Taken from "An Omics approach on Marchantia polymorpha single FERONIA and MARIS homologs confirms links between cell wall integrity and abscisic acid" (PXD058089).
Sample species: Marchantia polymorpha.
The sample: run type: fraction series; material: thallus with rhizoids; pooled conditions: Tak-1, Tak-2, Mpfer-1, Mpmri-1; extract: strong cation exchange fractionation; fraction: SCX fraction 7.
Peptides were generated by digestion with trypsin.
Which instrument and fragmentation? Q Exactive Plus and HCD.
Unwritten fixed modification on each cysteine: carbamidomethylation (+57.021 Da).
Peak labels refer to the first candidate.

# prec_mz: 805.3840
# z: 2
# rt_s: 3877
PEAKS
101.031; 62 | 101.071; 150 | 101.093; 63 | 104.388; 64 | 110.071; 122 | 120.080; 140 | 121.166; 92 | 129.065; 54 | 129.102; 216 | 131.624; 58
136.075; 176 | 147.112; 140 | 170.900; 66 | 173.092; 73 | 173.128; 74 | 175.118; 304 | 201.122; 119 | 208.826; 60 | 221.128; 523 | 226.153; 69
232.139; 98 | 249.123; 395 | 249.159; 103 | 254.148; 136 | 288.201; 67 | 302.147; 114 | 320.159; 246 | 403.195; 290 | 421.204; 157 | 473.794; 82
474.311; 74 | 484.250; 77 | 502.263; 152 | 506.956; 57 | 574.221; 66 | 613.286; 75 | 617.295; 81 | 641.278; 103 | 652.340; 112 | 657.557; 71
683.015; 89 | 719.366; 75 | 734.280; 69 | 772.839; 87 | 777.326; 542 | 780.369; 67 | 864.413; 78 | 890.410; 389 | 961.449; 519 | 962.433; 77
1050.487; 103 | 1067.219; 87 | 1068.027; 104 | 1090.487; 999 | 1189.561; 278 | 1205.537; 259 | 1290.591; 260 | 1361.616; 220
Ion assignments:
101.071 → Q immonium
120.080 → F immonium
173.092 → internal AT
173.128 → internal TV-CO
175.118 → y1
201.122 → internal TV
221.128 → a2
232.139 → y2
249.123 → b2
302.147 → b3-H2O
320.159 → b3
403.195 → b4-H2O
421.204 → b4
502.263 → b5-H2O
617.295 → y5
777.326 → y6
890.410 → y7
961.449 → y8
1090.487 → y9
1189.561 → y10
1290.591 → y11
Candidate: TFATVEAICEQQGR
Certainty: near certain
Modified residues: only the fixed ones | Formula: C67H108N20O24S | Calculated monoisotopic mass: 1608.7566 Da | Precursor mass error: -2.0 ppm | Backbone bonds with an ion: 10 of 13 | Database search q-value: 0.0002 | Neutral mass: 1608.753 Da | Order not fixed by the main ion series: T1-F2, E10-Q12